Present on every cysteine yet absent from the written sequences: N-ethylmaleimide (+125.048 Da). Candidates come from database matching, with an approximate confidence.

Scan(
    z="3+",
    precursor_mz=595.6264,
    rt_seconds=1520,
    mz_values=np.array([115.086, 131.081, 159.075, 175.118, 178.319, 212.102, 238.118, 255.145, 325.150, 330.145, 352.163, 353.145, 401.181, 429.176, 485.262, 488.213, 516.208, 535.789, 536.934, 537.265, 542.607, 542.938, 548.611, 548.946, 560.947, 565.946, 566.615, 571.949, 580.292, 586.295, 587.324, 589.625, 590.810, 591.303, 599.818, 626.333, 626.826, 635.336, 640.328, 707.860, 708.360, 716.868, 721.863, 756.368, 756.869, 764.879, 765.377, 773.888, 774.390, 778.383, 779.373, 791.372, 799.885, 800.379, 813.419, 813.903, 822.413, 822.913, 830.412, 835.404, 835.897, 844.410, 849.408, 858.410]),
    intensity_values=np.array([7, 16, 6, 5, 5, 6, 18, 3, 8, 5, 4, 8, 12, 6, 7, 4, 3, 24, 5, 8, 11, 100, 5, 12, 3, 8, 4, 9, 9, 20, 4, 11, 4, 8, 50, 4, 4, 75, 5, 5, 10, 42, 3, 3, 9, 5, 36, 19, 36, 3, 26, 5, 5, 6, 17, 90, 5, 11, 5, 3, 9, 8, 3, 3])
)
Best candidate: SAPN[-17.0265]YAQTRPENVQAR
ID confidence: 75%
Observed mass: 1783.857 Da
Identified fragments: 131.081 is a2; 159.075 is b2; 175.118 is y1; 238.118 is b3-H2O; 325.150 is a4; 353.145 is b4; 429.176 is int. APN[-17.0265]Y; 485.262 is y8²⁺; 488.213 is a5; 516.208 is b5; 535.789 is y9²⁺; 542.938 is y14³⁺; 566.615 is y15³⁺; 587.324 is y5; 589.625 is parent-H2O³⁺; 590.810 is y10-H2O²⁺; 591.303 is y10-NH3²⁺; 599.818 is y10²⁺; 626.333 is y11-H2O²⁺; 626.826 is y11-NH3²⁺; 635.336 is y11²⁺; 707.860 is y12-H2O²⁺; 708.360 is y12-NH3²⁺; 716.868 is y12²⁺; 756.368 is y13-H2O²⁺; 756.869 is y13-NH3²⁺; 765.377 is y13²⁺; 813.419 is y7; 813.903 is y14²⁺

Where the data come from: Species in the dataset: Yarrowia lipolytica and Rhodotorula toruloides. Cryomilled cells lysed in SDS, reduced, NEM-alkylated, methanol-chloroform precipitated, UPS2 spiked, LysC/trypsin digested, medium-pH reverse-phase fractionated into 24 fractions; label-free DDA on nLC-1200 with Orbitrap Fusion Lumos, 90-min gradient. Sample conditions: strain: IFO0880; material: cells; method: label-free data-dependent acquisition, Orbitrap Fusion Lumos. The enzyme used for digestion was trypsin. Fragmentation type: HCD.